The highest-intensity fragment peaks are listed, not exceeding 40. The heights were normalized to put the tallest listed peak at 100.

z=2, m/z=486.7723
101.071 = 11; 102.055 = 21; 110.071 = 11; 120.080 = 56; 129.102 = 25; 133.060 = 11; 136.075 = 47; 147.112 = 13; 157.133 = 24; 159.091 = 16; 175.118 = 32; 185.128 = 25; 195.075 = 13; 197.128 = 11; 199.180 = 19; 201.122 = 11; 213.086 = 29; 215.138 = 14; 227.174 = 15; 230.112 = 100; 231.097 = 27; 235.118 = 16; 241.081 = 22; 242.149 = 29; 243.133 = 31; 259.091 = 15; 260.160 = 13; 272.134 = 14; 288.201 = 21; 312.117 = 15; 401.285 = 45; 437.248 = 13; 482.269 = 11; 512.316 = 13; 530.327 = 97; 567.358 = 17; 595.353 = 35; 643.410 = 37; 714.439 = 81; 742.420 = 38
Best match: EEALEILR [confident]
Chemical formula: C42H73N11O15 | Calculated monoisotopic mass: 971.5288 Da | Error: +1.3 ppm | Explained intensity: 32% | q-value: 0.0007 | Source protein: Mitochondrial enolase superfamily member 1 (LOC116297186, A0A6P8HXY0) | Location: 159-166 | Measured neutral mass: 971.530 Da | Order not shown by the fragments: none
Peak labels: 175.118 = y1, 288.201 = y2, 401.285 = y3, 530.327 = y4, 643.410 = y5, 259.091 = b2, 512.316 = y4-H2O, 241.081 = b2-H2O, 312.117 = b3-H2O, 102.055 = a1, 231.097 = a2

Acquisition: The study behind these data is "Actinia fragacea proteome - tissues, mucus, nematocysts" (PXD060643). The sample analysed here came from Actinia fragacea. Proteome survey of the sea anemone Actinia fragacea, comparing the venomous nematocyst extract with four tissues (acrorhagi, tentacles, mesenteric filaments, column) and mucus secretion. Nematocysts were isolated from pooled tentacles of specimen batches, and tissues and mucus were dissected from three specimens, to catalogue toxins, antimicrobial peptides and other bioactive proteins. Conditions of this sample: extract: SDT buffer protein extract, trypsin digest. Proteins were subjected to digestion with trypsin. Instrument used: Q Exactive HF.